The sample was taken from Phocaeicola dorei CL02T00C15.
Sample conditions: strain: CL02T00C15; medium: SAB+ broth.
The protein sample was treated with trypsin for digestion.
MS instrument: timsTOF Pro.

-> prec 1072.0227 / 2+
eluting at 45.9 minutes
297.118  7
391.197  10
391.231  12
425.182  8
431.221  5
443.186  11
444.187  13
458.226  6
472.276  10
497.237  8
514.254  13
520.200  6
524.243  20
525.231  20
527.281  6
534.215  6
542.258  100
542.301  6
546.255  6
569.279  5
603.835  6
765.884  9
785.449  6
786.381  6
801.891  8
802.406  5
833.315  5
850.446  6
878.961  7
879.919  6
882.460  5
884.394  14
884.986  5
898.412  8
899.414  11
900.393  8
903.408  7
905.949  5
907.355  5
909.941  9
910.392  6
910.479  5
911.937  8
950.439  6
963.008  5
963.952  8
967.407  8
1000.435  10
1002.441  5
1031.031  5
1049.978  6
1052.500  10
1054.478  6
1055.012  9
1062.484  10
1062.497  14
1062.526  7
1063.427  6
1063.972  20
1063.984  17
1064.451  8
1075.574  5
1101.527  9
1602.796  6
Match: EGQQVPEMTPEIVNSISER
Posterior probability: 60%
Measured neutral mass: 2142.031 Da
Fragment ions: [(542.26, "b5"), (525.23, "b5-17"), (524.24, "b5-18"), (443.19, "b4"), (1000.44, "b9"), (391.20, "y3"), (425.18, "b4-18"), (297.12, "b3-18"), (905.95, "y16-18^2")]